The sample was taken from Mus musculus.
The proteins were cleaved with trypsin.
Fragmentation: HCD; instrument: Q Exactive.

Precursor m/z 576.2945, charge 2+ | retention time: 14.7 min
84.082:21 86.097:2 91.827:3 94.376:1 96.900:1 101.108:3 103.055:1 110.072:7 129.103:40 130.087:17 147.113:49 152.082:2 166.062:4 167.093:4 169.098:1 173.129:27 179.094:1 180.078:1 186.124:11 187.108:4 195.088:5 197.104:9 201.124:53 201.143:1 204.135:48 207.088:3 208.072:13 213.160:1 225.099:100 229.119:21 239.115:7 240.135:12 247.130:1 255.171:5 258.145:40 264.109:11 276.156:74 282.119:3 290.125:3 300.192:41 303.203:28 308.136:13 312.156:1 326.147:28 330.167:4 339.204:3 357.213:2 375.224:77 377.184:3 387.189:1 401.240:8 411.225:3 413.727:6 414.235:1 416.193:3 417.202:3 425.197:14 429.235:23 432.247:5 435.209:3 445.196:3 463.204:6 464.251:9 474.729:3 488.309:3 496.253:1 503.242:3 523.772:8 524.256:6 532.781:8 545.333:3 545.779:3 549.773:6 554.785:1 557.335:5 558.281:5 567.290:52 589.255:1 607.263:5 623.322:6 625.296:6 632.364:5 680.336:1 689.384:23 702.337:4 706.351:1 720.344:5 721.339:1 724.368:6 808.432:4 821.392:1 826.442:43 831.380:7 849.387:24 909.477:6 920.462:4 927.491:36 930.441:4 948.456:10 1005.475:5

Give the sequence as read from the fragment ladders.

The 2+ precursor at m/z 576.2945 corresponds to a neutral mass of 1150.574 Da.

y series from the C-terminal end, starting value H2O + H+ (19.018):
y1 147.113: +128.095 = K
y2 204.135: +57.022 = G
y3 303.203: +99.068 = V
y4 432.247: +129.044 = E
y5 545.333: +113.086 = L/I
y6 632.364: +87.031 = S
y7 689.384: +57.020 = G
y8 826.442: +137.058 = H
y9 927.491: +101.049 = T
From the last y ion up to MH+: 224.09 = a gap (could be H + S, in either order)

The b-ion series, read from the N-terminus, with a start of 1.007 (one proton):
b2 225.099: +224.092 = a gap (could be H + S, in either order)
b3 326.147: +101.048 = T
b4 463.204: +137.057 = H
b6 607.263: +144.059 = a gap (could be G + S, in either order)
b7 720.344: +113.081 = L/I
b8 849.387: +129.043 = E
b9 948.456: +99.069 = V
b10 1005.475: +57.019 = G
Last b ion to MH+ minus water: 128.10 = K

Reading, N- to C-terminus: <224.092>THGSLEVGK (unresolved stretches are given as masses). L is written for L/I.

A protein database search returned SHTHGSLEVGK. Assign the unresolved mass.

Gap 224.092 -> SH (224.091)
The whole peptide comes to 1150.573 Da, against 1150.574 measured.

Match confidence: confident, 99%
Peak assignments: 225.099 -> b2, 201.124 -> SL internal, 567.290 -> precursor-H2O++, 147.113 -> y1, 204.135 -> y2, 826.442 -> y8, 129.103 -> y1-H2O, 258.145 -> GSL internal, 927.491 -> y9, 326.147 -> b3, 303.203 -> y3, 173.129 -> SL-CO internal, 849.387 -> b8, 689.384 -> y7, 429.235 -> SLEV internal, 229.119 -> EV internal, 84.082 -> immonium K-NH3, 130.087 -> y1-NH3, 425.197 -> b8++, 308.136 -> b3-H2O, 240.135 -> GSL-H2O internal, 186.124 -> y2-H2O, 264.109 -> HGS-H2O internal, 948.456 -> b9, 197.104 -> a2, 464.251 -> y9++, 532.781 -> y10++, 523.772 -> y10-H2O++, 110.072 -> immonium H, 239.115 -> HT internal, 831.380 -> b8-H2O, 413.727 -> y8++, 463.204 -> b4, 909.477 -> y9-H2O, 1005.475 -> b10, 720.344 -> b7, 432.247 -> y4, 195.088 -> HG internal, 632.364 -> y6, 607.263 -> b6, 167.093 -> HG-CO internal, 702.337 -> b7-H2O, 920.462 -> a9, 187.108 -> y2-NH3, 930.441 -> b9-H2O, 808.432 -> y8-H2O, 330.167 -> SLE internal, 445.196 -> b4-H2O, 207.088 -> b2-H2O, 416.193 -> b8-H2O++, 545.333 -> y5, 435.209 -> a4, 101.108 -> immonium K, 503.242 -> b10++, 474.729 -> b9++, 282.119 -> HGS internal, 86.097 -> immonium L/I, 821.392 -> a8, 387.189 -> GSLE internal, 589.255 -> b6-H2O, 312.156 -> SLE-H2O internal, 414.235 -> y4-H2O